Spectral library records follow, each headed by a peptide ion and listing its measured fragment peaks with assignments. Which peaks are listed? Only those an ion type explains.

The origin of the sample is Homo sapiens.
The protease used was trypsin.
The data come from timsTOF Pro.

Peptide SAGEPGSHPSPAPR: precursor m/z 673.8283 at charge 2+
-----
  216.099 [5] (b(3)+)
  379.171 [6] (internal PGSH)
  440.262 [11] (y(4)+)
  492.755 [8] (y(10)-H2O++)
  501.762 [95] (y(10)++)
  527.297 [8] (y(5)+)
  557.774 [5] (y(11)-NH3++)
  568.234 [4] (b(7)-H2O+)
  586.244 [5] (b(7)+)
  594.790 [11] (y(12)++)
  624.347 [100] (y(6)+)
  630.314 [12] (y(13)++)
  664.820 [11] (parent-H2O++)
  695.311 [19] (a(8)+)
  705.296 [8] (b(8)-H2O+)
  723.306 [18] (b(8)+)
  761.406 [17] (y(7)+)
  848.436 [4] (y(8)+)
  905.453 [8] (y(9)+)
  907.389 [6] (b(10)+)
  985.479 [5] (y(10)-NH3+)
  1002.511 [61] (y(10)+)
-----
Conf.: near certain

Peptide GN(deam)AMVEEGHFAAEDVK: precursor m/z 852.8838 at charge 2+
-----
  244.095 [48] (b(3)+)
  246.183 [58] (y(2)+)
  361.205 [28] (y(3)+)
  375.135 [55] (b(4)+)
  431.194 [28] (internal AMVE)
  446.210 [40] (a(5)+)
  473.226 [17] (y(4)-NH3+)
  474.203 [56] (b(5)+)
  490.253 [17] (y(4)+)
  561.287 [45] (y(5)+)
  603.243 [61] (b(6)+)
  607.273 [13] (y(11)-H2O++)
  607.778 [23] (y(11)-NH3++)
  608.261 [12] (b(12)++)
  616.286 [45] (y(11)++)
  632.332 [66] (y(6)+)
  665.822 [38] (y(12)++)
  731.336 [59] (y(13)++)
  732.286 [15] (b(7)+)
  766.860 [21] (y(14)++)
  779.396 [100] (y(7)+)
  843.872 [29] (parent-H2O++)
  898.375 [15] (a(9)+)
  916.453 [81] (y(8)+)
  926.368 [17] (b(9)+)
  973.473 [98] (y(9)+)
  1073.433 [33] (b(10)+)
  1102.518 [86] (y(10)+)
  1231.556 [99] (y(11)+)
  1330.636 [43] (y(12)+)
  1459.590 [31] (b(14)+)
  1558.643 [12] (b(15)+)
-----
Conf.: near certain

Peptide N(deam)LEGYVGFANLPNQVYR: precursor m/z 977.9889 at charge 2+
-----
  320.158 [4] (internal GYV)
  338.187 [11] (y(2)+)
  415.185 [11] (b(4)+)
  437.256 [5] (y(3)+)
  449.205 [23] (internal EGYV)
  550.252 [33] (a(5)+)
  565.314 [5] (y(4)+)
  578.248 [52] (b(5)+)
  631.313 [6] (y(11)-NH3++)
  649.322 [22] (a(6)+)
  659.312 [6] (b(6)-H2O+)
  677.310 [34] (b(6)+)
  689.368 [5] (y(12)++)
  734.334 [10] (b(7)+)
  776.405 [100] (y(6)+)
  853.404 [6] (a(8)+)
  863.396 [5] (b(8)-H2O+)
  863.928 [5] (y(15)++)
  881.401 [24] (b(8)+)
  889.490 [13] (y(7)+)
  952.440 [12] (b(9)+)
  968.980 [7] (parent-H2O++)
  1003.524 [29] (y(8)+)
  1066.490 [10] (b(10)+)
  1074.569 [28] (y(9)+)
  1179.567 [24] (b(11)+)
  1221.642 [10] (y(10)+)
  1278.654 [58] (y(11)+)
  1377.715 [8] (y(12)+)
-----
Conf.: near certain